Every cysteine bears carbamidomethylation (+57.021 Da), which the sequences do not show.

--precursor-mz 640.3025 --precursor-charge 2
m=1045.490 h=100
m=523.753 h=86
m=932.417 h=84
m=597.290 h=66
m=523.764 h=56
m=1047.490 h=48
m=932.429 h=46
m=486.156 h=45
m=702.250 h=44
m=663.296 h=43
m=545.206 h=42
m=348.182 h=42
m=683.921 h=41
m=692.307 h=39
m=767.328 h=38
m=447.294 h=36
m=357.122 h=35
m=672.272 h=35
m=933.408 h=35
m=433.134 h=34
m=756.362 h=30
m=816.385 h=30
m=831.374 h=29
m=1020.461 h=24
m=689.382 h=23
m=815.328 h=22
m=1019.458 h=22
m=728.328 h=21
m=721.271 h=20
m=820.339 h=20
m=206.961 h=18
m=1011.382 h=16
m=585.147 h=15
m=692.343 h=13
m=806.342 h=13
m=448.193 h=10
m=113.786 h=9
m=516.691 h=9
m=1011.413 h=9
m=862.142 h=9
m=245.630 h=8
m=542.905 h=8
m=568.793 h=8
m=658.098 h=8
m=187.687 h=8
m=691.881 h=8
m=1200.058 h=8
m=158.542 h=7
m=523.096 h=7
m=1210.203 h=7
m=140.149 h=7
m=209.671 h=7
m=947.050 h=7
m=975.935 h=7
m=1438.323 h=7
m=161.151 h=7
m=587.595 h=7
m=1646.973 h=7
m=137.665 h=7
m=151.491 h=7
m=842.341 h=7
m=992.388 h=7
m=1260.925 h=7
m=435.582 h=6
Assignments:
| m/z | ion |
|---|---|
| 348.182 | y3+ |
| 689.382 | y6+ |
| 702.250 | b5-H2O+ |
| 815.328 | b6-H2O+ |
| 932.417 | b7+ |
| 1019.458 | b8+ |
| 1020.461 | b8+ isotope |
| 1045.490 | y8+ |
Candidates, best first:
- SFLY(+79.97)EIVSNK (confidence 0.90)
PTMs: phosphorylation on Y4; Elemental formula: C56H87N12O20P; Calculated mass: 1278.5897 Da; Protein match: Deoxynucleoside triphosphate triphosphohydrolase SAMHD1 (SAMHD1, Q9Y3Z3); Species: Homo sapiens; Precursor neutral mass: 1278.590 Da

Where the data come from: The analysed material came from Homo sapiens. Lysate digested with EasyPep Mini kit; phosphopeptides enriched with High-Select TiO2 kit; LC-MS/MS. Recorded for this sample: strain: HEK293T; material: cell lysate; extract: TiO2 phosphopeptide enrichment. The digesting enzyme was trypsin.